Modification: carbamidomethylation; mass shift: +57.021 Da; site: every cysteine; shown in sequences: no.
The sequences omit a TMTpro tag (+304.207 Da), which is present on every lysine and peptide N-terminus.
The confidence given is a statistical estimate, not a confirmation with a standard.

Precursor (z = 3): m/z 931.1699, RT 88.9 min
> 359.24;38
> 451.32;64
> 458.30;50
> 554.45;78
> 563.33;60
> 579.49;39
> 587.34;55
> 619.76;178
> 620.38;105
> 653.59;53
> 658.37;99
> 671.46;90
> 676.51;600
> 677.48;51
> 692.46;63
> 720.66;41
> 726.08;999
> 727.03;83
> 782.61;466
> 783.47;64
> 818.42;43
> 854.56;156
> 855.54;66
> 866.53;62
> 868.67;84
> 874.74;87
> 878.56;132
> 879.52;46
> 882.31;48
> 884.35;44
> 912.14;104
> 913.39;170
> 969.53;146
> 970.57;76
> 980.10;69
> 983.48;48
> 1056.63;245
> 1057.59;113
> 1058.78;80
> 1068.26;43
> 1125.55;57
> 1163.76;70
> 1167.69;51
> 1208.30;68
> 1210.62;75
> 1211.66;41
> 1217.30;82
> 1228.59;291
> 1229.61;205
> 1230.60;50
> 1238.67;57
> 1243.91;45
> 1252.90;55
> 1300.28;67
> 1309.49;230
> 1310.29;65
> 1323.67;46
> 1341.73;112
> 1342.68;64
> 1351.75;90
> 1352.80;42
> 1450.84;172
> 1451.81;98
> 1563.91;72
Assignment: TLSSSDTELLVLN[+0.9840]GSDPVAEVAIR
Certainty: 40%
Precursor neutral mass: 2790.488 Da
Fragment ions:
359.24  y3
458.30  y4
587.34  y5
658.37  y6
671.46  y13²⁺
676.51  b10²⁺
726.08  b11²⁺
782.61  b12²⁺
854.56  y8
855.54  y8 iso1
868.67  b14²⁺
912.14  b15²⁺
969.53  y9
970.57  y9 iso1
1056.63  y10
1057.59  y10 iso1
1125.55  b8
1167.69  b20²⁺
1208.30  b21-H2O²⁺
1217.30  b21²⁺
1228.59  y12
1229.61  y12 iso1
1238.67  b9
1252.90  b22²⁺
1300.28  b23-H2O²⁺
1309.49  b23²⁺
1341.73  y13
1342.68  y13 iso1
1351.75  b10
1352.80  b10 iso1
1450.84  b11
1451.81  b11 iso1
1563.91  b12

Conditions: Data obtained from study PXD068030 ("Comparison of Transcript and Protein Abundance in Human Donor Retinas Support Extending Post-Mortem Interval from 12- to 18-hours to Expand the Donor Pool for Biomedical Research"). The sample was prepared from Homo sapiens. Recorded for this sample: material: retina (macular punch inferior to fovea); mixed in multiplex: post-mortem interval 12 h and 18 h, 7 donors; fraction: high pH fraction 20% acetonitrile. The digesting enzyme was trypsin. The spectra come from Orbitrap Eclipse, and fragmentation was by CID. Fragment masses are of low resolution, good to about 0.5 m/z.